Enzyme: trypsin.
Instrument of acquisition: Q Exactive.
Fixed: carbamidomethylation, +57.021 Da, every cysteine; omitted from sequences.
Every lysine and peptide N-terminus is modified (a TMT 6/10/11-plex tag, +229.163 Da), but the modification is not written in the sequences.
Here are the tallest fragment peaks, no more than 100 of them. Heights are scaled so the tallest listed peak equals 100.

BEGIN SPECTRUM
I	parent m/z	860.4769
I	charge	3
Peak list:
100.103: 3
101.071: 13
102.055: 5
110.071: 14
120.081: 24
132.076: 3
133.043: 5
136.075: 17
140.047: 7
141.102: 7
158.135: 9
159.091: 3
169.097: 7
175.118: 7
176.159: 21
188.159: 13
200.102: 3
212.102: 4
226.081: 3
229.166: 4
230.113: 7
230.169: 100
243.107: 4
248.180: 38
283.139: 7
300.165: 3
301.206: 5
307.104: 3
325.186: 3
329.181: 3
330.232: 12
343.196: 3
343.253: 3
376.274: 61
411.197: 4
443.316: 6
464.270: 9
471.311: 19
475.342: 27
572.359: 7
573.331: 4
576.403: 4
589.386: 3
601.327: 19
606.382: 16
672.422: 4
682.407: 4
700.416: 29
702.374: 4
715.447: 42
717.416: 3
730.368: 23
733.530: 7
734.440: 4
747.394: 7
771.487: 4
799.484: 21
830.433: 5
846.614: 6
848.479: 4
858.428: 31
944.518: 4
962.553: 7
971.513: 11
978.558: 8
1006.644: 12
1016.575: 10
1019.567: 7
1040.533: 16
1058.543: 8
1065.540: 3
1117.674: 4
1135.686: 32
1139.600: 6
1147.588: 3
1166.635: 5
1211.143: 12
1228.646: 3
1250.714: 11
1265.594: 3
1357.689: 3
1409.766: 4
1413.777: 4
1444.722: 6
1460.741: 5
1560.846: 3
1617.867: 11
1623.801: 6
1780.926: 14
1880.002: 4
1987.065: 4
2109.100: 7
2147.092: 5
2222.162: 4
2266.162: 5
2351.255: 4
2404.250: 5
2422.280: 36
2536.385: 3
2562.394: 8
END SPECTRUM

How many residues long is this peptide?
It contains 15 residues.

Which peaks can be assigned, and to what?
| m/z | ion |
|---|---|
| 101.071 | Imm-Q |
| 102.055 | Imm-E |
| 120.081 | Imm-F |
| 133.043 | Imm-C(cam) |
| 136.075 | Imm-Y |
| 230.169 | tag ion |
| 325.186 | int. ITQ-H2O |
| 329.181 | int. TQV |
| 330.232 | a1+ |
| 343.196 | int. ITQ |
| 376.274 | y1+ |
| 443.316 | a2+ |
| 471.311 | b2+ |
| 572.359 | b3+ |
| 672.422 | a4+ |
| 682.407 | b4-H2O+ |
| 700.416 | b4+ |
| 733.530 | y2+ |
| 771.487 | a5+ |
| 799.484 | b5+ |
| 846.614 | y3+ |
| 962.553 | b6+ |
| 1006.644 | y4+ |
| 1019.567 | b7+ |
| 1117.674 | y5-H2O+ |
| 1135.686 | y5+ |
| 1166.635 | b8+ |
| 1250.714 | y6+ |
| 1413.777 | y7+ |
| 1444.722 | b10+ |
| 1560.846 | y8+ |
| 1617.867 | y9+ |
| 1780.926 | y10+ |
| 1880.002 | y11+ |
| 2109.100 | y13+ |

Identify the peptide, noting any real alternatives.
QITQVYGFYDECLKK
Certainty: 95%